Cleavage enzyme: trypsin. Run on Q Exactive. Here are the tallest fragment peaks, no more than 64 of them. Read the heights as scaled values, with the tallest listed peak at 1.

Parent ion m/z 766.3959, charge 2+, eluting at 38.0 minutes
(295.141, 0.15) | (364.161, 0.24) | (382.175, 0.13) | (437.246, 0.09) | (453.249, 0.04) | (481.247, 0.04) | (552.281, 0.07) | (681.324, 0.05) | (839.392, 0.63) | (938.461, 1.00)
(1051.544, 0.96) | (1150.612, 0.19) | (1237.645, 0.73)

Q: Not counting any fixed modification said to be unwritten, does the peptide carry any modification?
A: No, there is none to report.

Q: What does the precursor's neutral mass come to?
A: 1530.777 Da. Working: subtract the proton mass 1.00728 from the m/z, then multiply by 2.

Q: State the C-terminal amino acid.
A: Residue: arginine (R).

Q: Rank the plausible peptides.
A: FFSVIVASEDVYR (0.99)

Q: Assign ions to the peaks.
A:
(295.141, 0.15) b2 | (364.161, 0.24) b3-H2O | (382.175, 0.13) b3 | (437.246, 0.09) y3 | (453.249, 0.04) a4 | (481.247, 0.04) b4 | (552.281, 0.07) y4 | (681.324, 0.05) y5 | (839.392, 0.63) y7 | (938.461, 1.00) y8
(1051.544, 0.96) y9 | (1150.612, 0.19) y10 | (1237.645, 0.73) y11

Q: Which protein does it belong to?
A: 5-amino-6-(5-phospho-D-ribitylamino)uracil phosphatase, chloroplastic (PYRP2, Q9LDD5), residues 254 to 266 (shared; other genes: 3).

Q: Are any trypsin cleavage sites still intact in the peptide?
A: None were missed.